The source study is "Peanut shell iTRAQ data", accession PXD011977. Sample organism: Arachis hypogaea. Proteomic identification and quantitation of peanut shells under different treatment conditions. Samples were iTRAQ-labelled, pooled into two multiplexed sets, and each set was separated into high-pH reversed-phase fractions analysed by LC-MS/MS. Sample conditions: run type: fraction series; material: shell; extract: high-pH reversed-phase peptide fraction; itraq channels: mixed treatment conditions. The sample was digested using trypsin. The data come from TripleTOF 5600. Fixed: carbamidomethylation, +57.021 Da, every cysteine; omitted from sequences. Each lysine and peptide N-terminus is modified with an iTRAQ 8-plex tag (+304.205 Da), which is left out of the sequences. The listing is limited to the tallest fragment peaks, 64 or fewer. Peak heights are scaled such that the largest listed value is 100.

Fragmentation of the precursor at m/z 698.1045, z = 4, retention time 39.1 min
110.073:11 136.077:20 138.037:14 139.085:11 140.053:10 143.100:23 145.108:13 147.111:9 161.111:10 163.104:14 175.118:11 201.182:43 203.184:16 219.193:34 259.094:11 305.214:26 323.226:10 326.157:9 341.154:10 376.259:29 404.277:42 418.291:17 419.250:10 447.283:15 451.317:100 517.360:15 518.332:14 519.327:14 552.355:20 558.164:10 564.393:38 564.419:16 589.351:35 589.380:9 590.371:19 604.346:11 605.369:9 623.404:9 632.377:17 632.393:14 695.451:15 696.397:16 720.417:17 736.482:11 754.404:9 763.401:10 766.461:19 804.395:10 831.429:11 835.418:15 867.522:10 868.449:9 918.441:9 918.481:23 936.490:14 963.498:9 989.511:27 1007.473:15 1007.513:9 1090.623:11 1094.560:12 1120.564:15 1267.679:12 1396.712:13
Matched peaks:
451.317: y1 +K
564.393: y2 +I
695.451: y3 +M
447.283: b2 +AA
518.332: b3 +A
589.351: b4 +A
835.418: b6 +MD
936.490: b7 +T
1007.513: b8 +A
918.481: b7-H2O
989.511: b8-H2O
305.214: cleaved tag
Candidates:
  AAAAMDTAIQEDDSETVAMIK [90%]
Precursor mass error: -7.0 ppm
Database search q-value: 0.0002
Neutral mass: 2788.389 Da
Order not shown by the fragments: A1-A2, M5-D6, I9-A18